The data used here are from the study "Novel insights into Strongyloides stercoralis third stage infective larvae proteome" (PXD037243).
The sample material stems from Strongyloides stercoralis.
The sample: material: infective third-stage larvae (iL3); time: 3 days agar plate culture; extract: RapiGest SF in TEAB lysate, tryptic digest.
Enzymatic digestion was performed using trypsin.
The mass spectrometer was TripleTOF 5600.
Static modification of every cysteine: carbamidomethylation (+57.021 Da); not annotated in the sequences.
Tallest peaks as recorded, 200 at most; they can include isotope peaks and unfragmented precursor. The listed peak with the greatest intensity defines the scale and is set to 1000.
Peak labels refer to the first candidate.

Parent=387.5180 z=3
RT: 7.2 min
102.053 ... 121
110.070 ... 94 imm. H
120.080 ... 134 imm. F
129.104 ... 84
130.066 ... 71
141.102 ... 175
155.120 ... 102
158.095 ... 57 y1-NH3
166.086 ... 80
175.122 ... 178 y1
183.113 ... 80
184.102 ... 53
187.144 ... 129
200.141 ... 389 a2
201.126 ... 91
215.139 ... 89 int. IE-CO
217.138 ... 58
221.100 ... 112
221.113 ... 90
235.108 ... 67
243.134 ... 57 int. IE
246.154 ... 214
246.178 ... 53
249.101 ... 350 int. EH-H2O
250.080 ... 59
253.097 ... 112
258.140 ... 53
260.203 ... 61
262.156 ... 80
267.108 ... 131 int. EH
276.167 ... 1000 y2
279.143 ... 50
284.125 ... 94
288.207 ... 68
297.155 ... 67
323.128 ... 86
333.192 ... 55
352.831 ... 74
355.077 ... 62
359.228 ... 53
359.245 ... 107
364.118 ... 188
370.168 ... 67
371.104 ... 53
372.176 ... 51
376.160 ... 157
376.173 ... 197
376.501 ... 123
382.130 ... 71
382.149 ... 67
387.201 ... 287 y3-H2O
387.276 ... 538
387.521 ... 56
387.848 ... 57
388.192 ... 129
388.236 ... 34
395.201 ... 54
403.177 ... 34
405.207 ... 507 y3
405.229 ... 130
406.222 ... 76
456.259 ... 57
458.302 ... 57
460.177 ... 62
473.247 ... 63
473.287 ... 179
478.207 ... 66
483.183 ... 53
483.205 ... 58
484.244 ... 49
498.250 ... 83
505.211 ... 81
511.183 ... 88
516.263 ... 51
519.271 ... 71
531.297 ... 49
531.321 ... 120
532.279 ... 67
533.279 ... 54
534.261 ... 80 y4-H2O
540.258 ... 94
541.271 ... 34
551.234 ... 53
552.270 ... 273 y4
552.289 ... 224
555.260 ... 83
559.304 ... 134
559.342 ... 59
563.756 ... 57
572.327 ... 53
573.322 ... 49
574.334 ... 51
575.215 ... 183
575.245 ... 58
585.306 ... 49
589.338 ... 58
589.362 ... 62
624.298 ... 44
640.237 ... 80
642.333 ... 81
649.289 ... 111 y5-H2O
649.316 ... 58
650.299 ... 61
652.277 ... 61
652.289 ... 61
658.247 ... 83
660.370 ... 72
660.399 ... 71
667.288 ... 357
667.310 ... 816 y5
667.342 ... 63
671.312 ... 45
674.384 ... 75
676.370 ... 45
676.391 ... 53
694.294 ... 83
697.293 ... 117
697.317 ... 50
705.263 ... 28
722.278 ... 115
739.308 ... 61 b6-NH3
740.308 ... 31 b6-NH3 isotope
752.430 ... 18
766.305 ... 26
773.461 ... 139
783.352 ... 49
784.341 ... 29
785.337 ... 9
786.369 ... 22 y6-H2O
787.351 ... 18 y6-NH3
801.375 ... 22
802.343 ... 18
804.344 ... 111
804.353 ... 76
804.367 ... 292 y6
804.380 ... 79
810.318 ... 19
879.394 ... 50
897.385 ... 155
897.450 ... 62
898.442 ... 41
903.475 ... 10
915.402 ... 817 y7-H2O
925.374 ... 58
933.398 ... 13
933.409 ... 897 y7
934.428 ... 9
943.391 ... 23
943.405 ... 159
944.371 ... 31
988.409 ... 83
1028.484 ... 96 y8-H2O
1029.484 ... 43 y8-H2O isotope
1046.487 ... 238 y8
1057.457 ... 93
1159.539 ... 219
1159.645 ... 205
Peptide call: NIEHDFETR (high, 99%)
Modifications: none | Mass error: +5.5 ppm | Backbone bonds with an ion: 8 of 8